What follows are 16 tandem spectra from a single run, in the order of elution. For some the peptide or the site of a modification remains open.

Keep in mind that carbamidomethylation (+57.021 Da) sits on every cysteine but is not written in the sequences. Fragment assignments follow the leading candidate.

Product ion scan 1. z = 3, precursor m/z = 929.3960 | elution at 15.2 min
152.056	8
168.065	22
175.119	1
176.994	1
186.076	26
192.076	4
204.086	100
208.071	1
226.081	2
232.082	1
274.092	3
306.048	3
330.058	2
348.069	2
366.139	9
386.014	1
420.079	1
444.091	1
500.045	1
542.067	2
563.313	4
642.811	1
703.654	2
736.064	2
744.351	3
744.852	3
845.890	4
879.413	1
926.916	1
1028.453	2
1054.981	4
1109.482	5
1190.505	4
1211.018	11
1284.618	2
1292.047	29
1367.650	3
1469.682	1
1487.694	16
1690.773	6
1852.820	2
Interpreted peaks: 204.09 is HexNAc oxonium, 186.08 is HexNAc-H2O oxonium, 168.07 is HexNAc-2H2O oxonium, 1487.69 is Y1+, 366.14 is HexHexNAc oxonium, 1690.77 is Y2+, 845.89 is Y2++, 563.31 is y5+, 744.85 is Y1++ 13C, 744.35 is Y1++, 1284.62 is Y0+, 1852.82 is Y3+, 926.92 is Y3++, 879.41 is y8+, 642.81 is Y0++, 175.12 is y1+
Best hit: YKN[Glycan:HexNAc5Hex3]NSDISSTR
Confidence in the match: high
Modifications: an N-glycan of composition HexNAc5Hex3 on N3 | Calculated mass: 2785.1659 Da

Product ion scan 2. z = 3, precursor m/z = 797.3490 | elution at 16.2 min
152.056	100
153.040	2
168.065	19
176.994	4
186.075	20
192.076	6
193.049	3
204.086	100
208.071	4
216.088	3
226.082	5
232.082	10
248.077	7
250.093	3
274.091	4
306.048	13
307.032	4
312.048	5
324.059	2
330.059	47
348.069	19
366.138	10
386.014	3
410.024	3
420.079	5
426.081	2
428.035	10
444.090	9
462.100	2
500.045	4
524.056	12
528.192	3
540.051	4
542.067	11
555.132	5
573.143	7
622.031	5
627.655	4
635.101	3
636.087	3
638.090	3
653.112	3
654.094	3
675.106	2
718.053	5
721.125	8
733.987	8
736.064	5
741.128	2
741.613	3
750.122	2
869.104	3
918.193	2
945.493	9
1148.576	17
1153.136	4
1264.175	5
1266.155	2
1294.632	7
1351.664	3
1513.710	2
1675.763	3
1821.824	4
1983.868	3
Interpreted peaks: no assignments
Best hit: unidentified

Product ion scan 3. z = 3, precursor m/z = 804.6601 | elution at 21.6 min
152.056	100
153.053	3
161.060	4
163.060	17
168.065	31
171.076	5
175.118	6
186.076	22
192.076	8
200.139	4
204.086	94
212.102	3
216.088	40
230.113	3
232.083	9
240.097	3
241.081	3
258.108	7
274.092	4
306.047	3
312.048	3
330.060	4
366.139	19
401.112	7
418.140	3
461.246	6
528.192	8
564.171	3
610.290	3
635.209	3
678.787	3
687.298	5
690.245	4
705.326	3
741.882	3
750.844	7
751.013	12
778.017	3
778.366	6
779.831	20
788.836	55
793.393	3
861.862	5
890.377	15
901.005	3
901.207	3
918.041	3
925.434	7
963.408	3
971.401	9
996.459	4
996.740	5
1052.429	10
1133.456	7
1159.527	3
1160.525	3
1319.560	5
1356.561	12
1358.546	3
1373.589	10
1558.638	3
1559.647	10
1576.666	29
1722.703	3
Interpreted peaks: 204.09 is HexNAc oxonium, 788.84 is Y1++, 168.07 is HexNAc-2H2O oxonium, 1576.67 is Y1+, 186.08 is HexNAc-H2O oxonium, 366.14 is HexHexNAc oxonium, 890.38 is Y2++, 1052.43 is Y4++, 1373.59 is Y0+, 971.40 is Y3++, 528.19 is Hex2HexNAc oxonium, 401.11 is b3-NH3+, 258.11 is b2+, 1133.46 is Y5++, 175.12 is y1+, 461.25 is y4+, 861.86 is Y1+Fuc++, 687.30 is Y0++, 418.14 is b3+, 963.41 is Y2+Fuc++, 230.11 is a2+, 240.10 is b2-H2O+, 241.08 is b2-NH3+, 564.17 is b4-NH3+, 635.21 is b5-NH3+, 793.39 is y7+, 705.33 is y6-NH3+
Best hit: QECYAFNGTQR carrying about 1038 Da of N-glycan of unsettled composition
Confidence in the match: high

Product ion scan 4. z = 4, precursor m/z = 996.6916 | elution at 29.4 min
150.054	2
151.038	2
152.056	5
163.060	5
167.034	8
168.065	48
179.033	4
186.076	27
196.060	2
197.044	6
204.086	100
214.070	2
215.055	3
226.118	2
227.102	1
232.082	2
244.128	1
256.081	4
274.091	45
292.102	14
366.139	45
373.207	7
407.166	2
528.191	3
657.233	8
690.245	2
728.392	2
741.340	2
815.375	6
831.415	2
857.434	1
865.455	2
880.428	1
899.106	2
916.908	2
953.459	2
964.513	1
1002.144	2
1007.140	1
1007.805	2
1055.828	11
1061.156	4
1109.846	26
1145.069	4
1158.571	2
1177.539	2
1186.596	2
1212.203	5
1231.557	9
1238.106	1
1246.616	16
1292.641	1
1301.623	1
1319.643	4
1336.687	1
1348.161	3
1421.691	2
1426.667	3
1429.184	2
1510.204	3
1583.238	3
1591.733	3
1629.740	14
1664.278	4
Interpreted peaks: 204.09 is HexNAc oxonium, 168.07 is HexNAc-2H2O oxonium, 274.09 is NeuAc-H2O oxonium, 366.14 is HexHexNAc oxonium, 186.08 is HexNAc-H2O oxonium, 1246.62 is Y1++, 292.10 is NeuAc oxonium, 657.23 is HexHexNAcNeuAc oxonium, 373.21 is y3+, 1319.64 is y12-NH3+, 1061.16 is Y5+++, 1145.07 is Y0++, 528.19 is Hex2HexNAc oxonium, 1348.16 is Y2++, 1510.20 is Y4++, 865.46 is y7+, 899.11 is Y2+++, 1429.18 is Y3++, 831.42 is Y1+++, 728.39 is y6+, 226.12 is QP internal, 953.46 is b8+, 1007.14 is Y4+++, 1336.69 is y12+, 964.51 is y8+, 227.10 is PE internal, 244.13 is b4-NH3++
Best hit: IFDKN[Glycan:HexNAc3Hex4Fuc1NeuAc1]STFGSVEVHNLQPEK
Confidence in the match: high
Modifications: an N-glycan of composition HexNAc3Hex4Fuc1NeuAc1 on N5 | Calculated mass: 3982.7465 Da

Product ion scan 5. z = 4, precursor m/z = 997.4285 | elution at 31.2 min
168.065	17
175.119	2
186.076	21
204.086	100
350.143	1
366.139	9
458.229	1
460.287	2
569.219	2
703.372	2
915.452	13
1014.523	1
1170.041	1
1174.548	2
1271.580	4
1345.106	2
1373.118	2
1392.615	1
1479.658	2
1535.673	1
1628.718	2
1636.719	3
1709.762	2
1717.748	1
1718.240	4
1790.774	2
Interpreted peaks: 204.09 is HexNAc oxonium, 186.08 is HexNAc-H2O oxonium, 168.07 is HexNAc-2H2O oxonium, 915.45 is y8+, 366.14 is HexHexNAc oxonium, 1271.58 is Y1++, 1636.72 is b15+, 460.29 is y4+, 703.37 is y6+, 1373.12 is Y2++, 175.12 is y1+, 1479.66 is y13+, 1174.55 is y10+, 1014.52 is y9+, 458.23 is y8++, 1392.62 is y12+, 1170.04 is Y0++
Best hit: GLTFQQNASSMCVPDQDTAIR with an N-glycan of about 1648 Da, composition not settled
Confidence in the match: high

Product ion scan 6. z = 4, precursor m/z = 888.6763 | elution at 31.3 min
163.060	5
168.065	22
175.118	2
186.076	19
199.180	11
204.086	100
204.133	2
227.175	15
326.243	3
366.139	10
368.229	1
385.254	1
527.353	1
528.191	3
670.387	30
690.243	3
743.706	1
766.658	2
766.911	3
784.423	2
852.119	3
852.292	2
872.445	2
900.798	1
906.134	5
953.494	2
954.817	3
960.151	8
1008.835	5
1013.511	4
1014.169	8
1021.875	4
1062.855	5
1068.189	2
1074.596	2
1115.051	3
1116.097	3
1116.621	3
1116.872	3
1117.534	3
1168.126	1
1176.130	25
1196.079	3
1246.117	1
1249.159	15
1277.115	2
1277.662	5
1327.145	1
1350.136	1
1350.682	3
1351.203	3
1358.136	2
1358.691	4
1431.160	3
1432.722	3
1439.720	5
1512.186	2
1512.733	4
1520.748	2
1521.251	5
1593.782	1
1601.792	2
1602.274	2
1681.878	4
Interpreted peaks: 204.09 is HexNAc oxonium, 670.39 is y6+, 1176.13 is Y1++, 168.07 is HexNAc-2H2O oxonium, 186.08 is HexNAc-H2O oxonium, 1249.16 is Y1+Fuc++, 227.18 is b2+, 199.18 is a2+, 366.14 is HexHexNAc oxonium, 1014.17 is Y5+++, 960.15 is Y4+++, 1439.72 is Y4++, 1277.66 is Y2++, 906.13 is Y3+++, 1521.25 is Y5++ 13C, 1358.69 is Y3++, 528.19 is Hex2HexNAc oxonium, 326.24 is b3+, 852.12 is Y2+++, 175.12 is y1+, 1520.75 is Y5++, 784.42 is Y1+++, 1074.60 is Y0++, 872.45 is y8+, 368.23 is y3-NH3+, 385.25 is y3+, 900.80 is Y2+Fuc+++
Best hit: IIVPLNNREN[Glycan:HexNAc3Hex4Fuc1]ISDPTSPLR
Confidence in the match: high
Modifications: an N-glycan of composition HexNAc3Hex4Fuc1 on N10 | Calculated mass: 3550.6772 Da

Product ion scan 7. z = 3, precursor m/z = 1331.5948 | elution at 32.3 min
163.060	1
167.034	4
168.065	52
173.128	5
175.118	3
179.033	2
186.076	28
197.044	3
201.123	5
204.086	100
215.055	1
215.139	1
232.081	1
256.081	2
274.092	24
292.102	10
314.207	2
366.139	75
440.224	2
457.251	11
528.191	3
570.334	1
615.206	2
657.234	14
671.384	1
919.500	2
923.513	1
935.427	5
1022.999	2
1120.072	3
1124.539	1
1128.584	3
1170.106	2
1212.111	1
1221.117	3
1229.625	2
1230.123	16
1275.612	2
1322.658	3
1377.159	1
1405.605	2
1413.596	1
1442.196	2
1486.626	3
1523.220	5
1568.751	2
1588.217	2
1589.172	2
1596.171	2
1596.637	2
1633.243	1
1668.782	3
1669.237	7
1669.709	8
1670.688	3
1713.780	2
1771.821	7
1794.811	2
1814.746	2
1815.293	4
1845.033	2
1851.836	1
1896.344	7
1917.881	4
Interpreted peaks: no assignments
Best hit: not identified

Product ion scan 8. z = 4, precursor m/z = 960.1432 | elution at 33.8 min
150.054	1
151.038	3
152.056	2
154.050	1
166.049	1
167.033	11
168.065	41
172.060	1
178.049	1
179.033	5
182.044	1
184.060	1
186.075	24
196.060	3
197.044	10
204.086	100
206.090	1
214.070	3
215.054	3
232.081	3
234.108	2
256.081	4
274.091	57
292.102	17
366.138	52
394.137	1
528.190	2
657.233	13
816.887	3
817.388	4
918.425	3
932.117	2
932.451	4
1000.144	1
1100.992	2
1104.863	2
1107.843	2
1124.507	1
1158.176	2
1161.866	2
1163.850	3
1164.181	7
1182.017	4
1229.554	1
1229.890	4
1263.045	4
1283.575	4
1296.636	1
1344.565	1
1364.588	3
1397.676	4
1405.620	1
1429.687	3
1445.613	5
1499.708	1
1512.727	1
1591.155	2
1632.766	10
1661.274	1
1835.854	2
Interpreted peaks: no assignments
Best hit: none found

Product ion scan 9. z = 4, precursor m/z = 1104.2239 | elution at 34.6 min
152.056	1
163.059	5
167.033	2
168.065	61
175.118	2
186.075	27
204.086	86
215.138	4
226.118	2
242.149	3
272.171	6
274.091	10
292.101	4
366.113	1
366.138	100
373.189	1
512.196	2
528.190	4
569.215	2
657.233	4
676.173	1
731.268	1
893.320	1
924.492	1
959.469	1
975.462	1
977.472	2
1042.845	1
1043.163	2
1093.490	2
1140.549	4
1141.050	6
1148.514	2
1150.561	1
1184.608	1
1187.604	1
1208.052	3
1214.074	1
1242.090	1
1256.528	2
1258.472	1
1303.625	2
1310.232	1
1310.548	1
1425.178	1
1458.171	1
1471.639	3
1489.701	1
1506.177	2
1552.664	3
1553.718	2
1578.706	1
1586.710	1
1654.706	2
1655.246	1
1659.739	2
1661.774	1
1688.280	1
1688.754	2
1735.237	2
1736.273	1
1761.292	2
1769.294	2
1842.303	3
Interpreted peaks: 366.14 is HexHexNAc oxonium, 204.09 is HexNAc oxonium, 168.07 is HexNAc-2H2O oxonium, 186.08 is HexNAc-H2O oxonium, 1141.05 is Y1++ 13C, 1140.55 is Y1++, 528.19 is Hex2HexNAc oxonium, 242.15 is b2+, 175.12 is y1+, 512.20 is HexHexNAcFuc oxonium, 226.12 is PQ internal, 977.47 is b9+, 1187.60 is b11+, 1242.09 is Y2++, 373.19 is b3+, 959.47 is b9-H2O+
Best hit: IQMLSFAGEPLPQNSSMAR carrying about 2337 Da of N-glycan of unsettled composition
Confidence in the match: high

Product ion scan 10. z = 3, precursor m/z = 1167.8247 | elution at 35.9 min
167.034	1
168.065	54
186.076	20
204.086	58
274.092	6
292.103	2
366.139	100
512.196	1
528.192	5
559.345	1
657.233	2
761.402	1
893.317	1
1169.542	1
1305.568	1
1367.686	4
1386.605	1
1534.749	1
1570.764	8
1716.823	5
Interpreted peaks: no assignments
Best hit: unassigned

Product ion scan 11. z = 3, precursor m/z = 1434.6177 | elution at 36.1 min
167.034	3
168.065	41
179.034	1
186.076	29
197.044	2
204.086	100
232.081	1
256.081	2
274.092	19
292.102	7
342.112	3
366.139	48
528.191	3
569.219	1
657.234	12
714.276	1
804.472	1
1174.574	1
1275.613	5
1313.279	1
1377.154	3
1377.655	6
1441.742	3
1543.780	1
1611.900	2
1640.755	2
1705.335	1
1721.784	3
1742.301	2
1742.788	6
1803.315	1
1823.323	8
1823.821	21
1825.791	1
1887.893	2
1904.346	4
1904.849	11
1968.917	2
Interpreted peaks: no assignments
Best hit: unassigned

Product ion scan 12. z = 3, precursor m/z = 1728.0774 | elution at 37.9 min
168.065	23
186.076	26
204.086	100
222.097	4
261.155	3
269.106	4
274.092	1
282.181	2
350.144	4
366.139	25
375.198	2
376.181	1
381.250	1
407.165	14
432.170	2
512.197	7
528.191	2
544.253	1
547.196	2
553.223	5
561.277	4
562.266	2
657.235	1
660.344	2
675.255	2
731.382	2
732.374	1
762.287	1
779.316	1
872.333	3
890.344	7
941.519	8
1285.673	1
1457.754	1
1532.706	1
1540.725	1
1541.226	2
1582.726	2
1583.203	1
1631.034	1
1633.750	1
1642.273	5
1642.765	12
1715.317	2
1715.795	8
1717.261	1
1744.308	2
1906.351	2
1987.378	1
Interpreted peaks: 204.09 is HexNAc oxonium, 186.08 is HexNAc-H2O oxonium, 366.14 is HexHexNAc oxonium, 168.07 is HexNAc-2H2O oxonium, 1642.77 is Y1++ 13C, 941.52 is y9+, 512.20 is HexHexNAcFuc oxonium, 890.34 is b7+, 1642.27 is Y1++, 561.28 is y5+, 269.11 is b2+, 261.16 is y3+, 872.33 is b7-H2O+, 1541.23 is Y0++ 13C, 375.20 is y4+, 432.17 is b3+, 731.38 is y7+, 282.18 is PIA internal, 528.19 is Hex2HexNAc oxonium, 675.26 is b5+, 660.34 is y6+, 547.20 is b4+, 762.29 is b6+, 381.25 is VPIA internal, 1285.67 is y12+, 1457.75 is y14+, 1540.73 is Y0++, 544.25 is y5-NH3+
Best hit: MHYDQSQPPYYNVTAMNVPIAVWNGGK plus an N-glycan near 2102 Da; its composition is open
Confidence in the match: high

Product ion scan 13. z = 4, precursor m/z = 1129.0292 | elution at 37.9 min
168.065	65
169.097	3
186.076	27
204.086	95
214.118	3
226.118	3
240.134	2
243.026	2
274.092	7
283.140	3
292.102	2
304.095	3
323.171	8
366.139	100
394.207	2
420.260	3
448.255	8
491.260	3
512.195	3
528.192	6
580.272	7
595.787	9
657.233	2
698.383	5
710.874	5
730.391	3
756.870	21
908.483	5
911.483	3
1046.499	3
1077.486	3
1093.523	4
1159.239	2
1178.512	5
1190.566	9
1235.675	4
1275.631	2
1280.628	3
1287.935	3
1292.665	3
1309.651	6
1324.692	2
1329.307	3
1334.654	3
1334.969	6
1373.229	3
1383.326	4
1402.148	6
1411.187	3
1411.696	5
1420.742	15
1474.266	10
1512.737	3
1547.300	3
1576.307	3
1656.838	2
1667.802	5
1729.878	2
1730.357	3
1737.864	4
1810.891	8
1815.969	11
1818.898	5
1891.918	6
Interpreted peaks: no assignments
Best hit: unknown

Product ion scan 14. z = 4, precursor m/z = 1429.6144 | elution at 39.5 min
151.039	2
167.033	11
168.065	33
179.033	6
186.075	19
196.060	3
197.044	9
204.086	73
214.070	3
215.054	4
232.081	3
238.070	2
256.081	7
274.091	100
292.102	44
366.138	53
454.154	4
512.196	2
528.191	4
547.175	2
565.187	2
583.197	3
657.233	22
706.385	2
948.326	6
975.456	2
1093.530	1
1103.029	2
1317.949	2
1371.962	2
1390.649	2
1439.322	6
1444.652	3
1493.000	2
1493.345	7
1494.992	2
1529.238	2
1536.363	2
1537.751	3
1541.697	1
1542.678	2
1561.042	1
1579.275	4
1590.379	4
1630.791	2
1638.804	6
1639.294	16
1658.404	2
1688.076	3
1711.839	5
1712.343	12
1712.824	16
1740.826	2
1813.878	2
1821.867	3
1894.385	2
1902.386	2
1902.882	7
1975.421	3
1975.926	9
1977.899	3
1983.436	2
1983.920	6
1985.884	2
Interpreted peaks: no assignments
Best hit: unidentified

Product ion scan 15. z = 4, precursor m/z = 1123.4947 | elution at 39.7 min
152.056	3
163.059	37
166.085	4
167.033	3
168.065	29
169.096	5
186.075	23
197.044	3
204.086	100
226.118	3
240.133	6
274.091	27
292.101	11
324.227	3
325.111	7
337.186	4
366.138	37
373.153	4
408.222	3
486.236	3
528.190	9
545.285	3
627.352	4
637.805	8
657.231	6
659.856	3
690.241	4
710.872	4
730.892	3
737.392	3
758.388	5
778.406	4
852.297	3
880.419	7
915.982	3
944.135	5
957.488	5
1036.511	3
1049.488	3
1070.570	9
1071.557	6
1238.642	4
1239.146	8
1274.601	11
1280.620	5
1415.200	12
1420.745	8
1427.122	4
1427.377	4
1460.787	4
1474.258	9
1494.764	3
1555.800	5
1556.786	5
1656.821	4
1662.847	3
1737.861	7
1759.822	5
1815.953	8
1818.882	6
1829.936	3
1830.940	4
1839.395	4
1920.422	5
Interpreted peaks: 204.09 is HexNAc oxonium, 366.14 is HexHexNAc oxonium, 168.07 is HexNAc-2H2O oxonium, 186.08 is HexNAc-H2O oxonium, 1415.20 is Y1++, 1070.57 is b10+, 528.19 is Hex2HexNAc oxonium, 1239.15 is y24-H2O++, 880.42 is Y5++++, 1759.82 is Y5++, 957.49 is b9+, 1555.80 is b15+, 758.39 is b7+, 627.35 is b6+, 373.15 is PM[Oxidation]GA internal, 226.12 is PQ internal, 324.23 is PLL internal, 486.24 is PM[Oxidation]GAL internal
Best hit: MATPLLMQALPM[Oxidation]GALPQGPMQNATK plus an N-glycan near 1865 Da; its composition is open
Confidence in the match: high

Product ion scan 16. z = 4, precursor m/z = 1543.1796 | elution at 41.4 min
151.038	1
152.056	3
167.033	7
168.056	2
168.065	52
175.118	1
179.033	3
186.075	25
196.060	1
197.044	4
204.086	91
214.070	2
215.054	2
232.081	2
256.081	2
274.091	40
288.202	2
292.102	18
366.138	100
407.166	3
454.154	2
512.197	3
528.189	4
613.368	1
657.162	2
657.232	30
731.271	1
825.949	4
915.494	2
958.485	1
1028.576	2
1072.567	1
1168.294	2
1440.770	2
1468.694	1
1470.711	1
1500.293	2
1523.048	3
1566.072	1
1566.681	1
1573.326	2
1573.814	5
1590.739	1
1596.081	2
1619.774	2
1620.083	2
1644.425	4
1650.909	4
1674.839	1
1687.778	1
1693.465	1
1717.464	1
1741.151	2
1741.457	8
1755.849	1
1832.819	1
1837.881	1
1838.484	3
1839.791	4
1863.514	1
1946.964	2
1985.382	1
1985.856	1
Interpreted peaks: 366.14 is HexHexNAc oxonium, 204.09 is HexNAc oxonium, 168.07 is HexNAc-2H2O oxonium, 274.09 is NeuAc-H2O oxonium, 657.23 is HexHexNAcNeuAc oxonium, 186.08 is HexNAc-H2O oxonium, 292.10 is NeuAc oxonium, 1573.81 is Y1+Fuc++ 13C, 528.19 is Hex2HexNAc oxonium, 825.95 is y15++, 1650.91 is y15+, 512.20 is HexHexNAcFuc oxonium, 1573.33 is Y1+Fuc++, 1500.29 is Y1++, 915.49 is y8+, 1028.58 is y9+, 288.20 is y2+, 175.12 is y1+, 1674.84 is Y2+Fuc++, 613.37 is y5+
Best hit: RSN[Glycan:HexNAc6Hex7Fuc1NeuAc3]YTPITNVPPEVTVLTNSPVELR at M+1
Confidence in the match: high
Modifications: an N-glycan of composition HexNAc6Hex7Fuc1NeuAc3 on N3 | Calculated mass: 6167.6719 Da

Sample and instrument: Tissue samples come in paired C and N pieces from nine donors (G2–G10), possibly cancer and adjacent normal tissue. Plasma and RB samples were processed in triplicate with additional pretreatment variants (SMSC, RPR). Digestion protease: trypsin. Which fragmentation method? HCD.